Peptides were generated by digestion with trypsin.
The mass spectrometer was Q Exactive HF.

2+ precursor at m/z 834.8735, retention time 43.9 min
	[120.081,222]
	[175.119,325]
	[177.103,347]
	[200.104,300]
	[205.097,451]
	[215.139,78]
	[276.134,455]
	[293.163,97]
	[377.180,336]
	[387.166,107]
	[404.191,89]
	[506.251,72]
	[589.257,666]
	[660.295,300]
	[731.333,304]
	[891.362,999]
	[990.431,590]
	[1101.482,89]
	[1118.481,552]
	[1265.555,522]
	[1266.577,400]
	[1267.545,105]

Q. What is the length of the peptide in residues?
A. It has 15 residues.

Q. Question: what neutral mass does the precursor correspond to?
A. 1667.732 Da, from (m/z − 1.00728) × 2.

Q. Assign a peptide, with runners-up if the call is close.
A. GFAQFQVC[Carbamidomethyl]AAPDSDR [firm, 99%]

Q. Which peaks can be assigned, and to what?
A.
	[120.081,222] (imm. F)
	[175.119,325] (y1)
	[177.103,347] (a2)
	[200.104,300] (int(AQ))
	[205.097,451] (b2)
	[215.139,78] (?)
	[276.134,455] (b3)
	[293.163,97] (?)
	[377.180,336] (y3)
	[387.166,107] (b4-17)
	[404.191,89] (b4)
	[506.251,72] (?)
	[589.257,666] (y5)
	[660.295,300] (y6)
	[731.333,304] (y7)
	[891.362,999] (y8)
	[990.431,590] (y9)
	[1101.482,89] (?)
	[1118.481,552] (y10)
	[1265.555,522] (y11)
	[1266.577,400] (?)
	[1267.545,105] (?)

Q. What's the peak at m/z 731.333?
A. Peak at m/z 731.333, assigned y7: the last 7 residues (AAPDSDR), charge 1+.

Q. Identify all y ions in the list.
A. y1, y3, y5, y6, y7, y8, y9, y10 and y11.

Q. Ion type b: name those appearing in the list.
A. b2, b3 and b4.

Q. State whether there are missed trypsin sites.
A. No missed cleavages.